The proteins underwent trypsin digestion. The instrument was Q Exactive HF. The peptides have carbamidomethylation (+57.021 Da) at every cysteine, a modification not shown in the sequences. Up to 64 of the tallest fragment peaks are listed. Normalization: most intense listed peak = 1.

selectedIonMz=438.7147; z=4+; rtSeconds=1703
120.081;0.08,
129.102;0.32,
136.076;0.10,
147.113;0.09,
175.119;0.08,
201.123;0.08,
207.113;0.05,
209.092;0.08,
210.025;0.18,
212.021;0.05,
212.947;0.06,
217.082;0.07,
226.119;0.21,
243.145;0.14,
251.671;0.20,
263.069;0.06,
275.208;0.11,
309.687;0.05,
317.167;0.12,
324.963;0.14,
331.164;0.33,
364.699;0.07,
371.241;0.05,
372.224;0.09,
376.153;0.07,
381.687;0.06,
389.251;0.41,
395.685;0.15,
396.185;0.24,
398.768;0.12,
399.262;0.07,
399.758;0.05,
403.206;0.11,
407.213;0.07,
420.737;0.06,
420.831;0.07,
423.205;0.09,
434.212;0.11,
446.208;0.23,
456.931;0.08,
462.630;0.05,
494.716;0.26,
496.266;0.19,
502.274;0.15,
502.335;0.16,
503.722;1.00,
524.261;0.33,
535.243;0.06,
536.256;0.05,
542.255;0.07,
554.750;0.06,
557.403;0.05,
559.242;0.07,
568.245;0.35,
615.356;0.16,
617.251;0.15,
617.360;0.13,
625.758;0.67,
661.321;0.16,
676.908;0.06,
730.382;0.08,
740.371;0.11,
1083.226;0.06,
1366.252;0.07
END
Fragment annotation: 147.113 y1, 275.208 y2, 389.251 y3, 502.335 y4, 251.671 y4++, 617.360 y5, 524.261 b4, 661.321 b5, 331.164 b5++, 395.685 b6++, 446.208 b7++, 503.722 b8++, 568.245 b9++, 625.758 b10++, 129.102 y1-H2O, 371.241 y3-H2O, 372.224 y3-NH3, 364.699 y6-H2O++, 494.716 b8-H2O++, 559.242 b9-H2O++, 496.266 a4, 434.212 prec-H2O++++, 217.082 int TD, 243.145 int NK, 120.081 immonium F, 136.076 immonium Y
Match: RGYFHETDEDINKK
Estimated confidence: very strong, 99%
Not ruled out: none
Modified residues: none
Monoisotopic mass: 1750.8275 Da
Backbone bonds with an ion: 10 of 13
Order taken from the database: R1-F4